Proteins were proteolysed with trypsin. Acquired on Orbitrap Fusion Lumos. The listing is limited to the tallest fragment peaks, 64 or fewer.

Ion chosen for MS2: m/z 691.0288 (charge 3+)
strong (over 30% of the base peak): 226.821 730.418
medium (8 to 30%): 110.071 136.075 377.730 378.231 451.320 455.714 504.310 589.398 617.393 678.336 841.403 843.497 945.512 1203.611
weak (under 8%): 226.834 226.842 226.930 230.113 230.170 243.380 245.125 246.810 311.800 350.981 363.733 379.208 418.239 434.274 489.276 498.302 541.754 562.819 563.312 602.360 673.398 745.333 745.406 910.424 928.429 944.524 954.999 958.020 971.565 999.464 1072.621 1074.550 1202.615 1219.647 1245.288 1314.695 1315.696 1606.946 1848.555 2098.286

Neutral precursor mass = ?
2070.065 Da [(m/z − 1.00728) × 3].

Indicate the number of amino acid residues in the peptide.
It contains 18 residues.

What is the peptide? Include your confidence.
1. [TMTpro]-NGSDYSATQIGALAGVSR (confidence 0.99)

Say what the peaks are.
mz,ion
418.239,y4+
489.276,y5+
602.360,y6+
673.398,y7+
730.418,y8+
843.497,y9+
971.565,y10+
1072.621,y11+
563.312,b3+
678.336,b4+
841.403,b5+
928.429,b6+
999.464,b7+
245.125,y2-NH3+
910.424,b6-H2O+
136.075,imm. Y

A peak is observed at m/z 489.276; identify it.
m/z 489.276 represents y5+, namely the last 5 residues (AGVSR), charge 1+.

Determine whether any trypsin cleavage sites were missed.
No, none.

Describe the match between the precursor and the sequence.
Theory gives m/z 691.0295; the error is then -1.0 ppm.